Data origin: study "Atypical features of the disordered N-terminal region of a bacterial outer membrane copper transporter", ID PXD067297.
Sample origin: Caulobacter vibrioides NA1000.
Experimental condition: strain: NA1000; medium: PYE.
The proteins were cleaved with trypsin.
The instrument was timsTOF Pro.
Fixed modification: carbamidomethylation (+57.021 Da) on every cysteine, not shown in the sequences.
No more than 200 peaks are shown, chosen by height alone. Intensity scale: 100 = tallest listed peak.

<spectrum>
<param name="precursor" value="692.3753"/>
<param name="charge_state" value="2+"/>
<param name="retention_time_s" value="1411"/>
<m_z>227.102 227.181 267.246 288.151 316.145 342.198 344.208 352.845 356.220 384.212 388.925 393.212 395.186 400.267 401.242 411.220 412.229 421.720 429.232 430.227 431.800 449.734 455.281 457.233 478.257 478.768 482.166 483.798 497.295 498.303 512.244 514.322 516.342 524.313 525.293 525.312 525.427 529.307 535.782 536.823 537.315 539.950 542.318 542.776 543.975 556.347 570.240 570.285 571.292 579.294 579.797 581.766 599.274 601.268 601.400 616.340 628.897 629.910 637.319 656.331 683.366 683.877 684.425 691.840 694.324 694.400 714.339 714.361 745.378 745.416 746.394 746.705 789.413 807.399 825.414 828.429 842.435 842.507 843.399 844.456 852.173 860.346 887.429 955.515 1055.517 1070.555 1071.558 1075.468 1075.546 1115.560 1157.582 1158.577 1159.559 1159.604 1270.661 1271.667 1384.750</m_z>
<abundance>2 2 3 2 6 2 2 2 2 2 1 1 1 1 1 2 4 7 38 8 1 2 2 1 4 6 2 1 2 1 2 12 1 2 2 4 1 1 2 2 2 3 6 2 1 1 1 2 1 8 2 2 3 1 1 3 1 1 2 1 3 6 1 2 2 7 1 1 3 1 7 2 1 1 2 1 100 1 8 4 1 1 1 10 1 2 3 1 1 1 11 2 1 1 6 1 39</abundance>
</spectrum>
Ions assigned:
227.102: internal-PE
400.267: y(3)
401.242: a(4)
411.220: b(4)-H2O
421.720: y(7)++
429.232: b(4)
478.257: y(8)++
514.322: a(5)
524.313: b(5)-H2O
529.307: y(4)
535.782: y(9)++
542.318: b(5)
570.285: y(10)-H2O++
579.294: y(10)++
579.797: y(10)++ iso1
599.274: internal-PESER
616.340: y(5)
683.366: p-H2O++
683.877: p-NH3++
745.378: y(6)
825.414: y(7)-NH3
842.435: y(7)
955.515: y(8)
1070.555: y(9)
1157.582: y(10)
1158.577: y(10) iso1
1270.661: y(11)
1271.667: y(11) iso1
Top hit: LLSDIPESERPK
Estimated confidence: high
Other possibilities: none
PTMs: none; Formula: C60H102N16O21; Theoretical neutral mass: 1382.7405 Da; Precursor mass error: -3.2 ppm; Share of listed intensity explained: 58%; Bonds covered: 9 of 11; Protein match: peptidylprolyl isomerase (CCNA_01654, A0A0H3C747); Protein's organism: Caulobacter vibrioides; Neutral mass: 1382.736 Da; Stretches of unproven order: R10-K12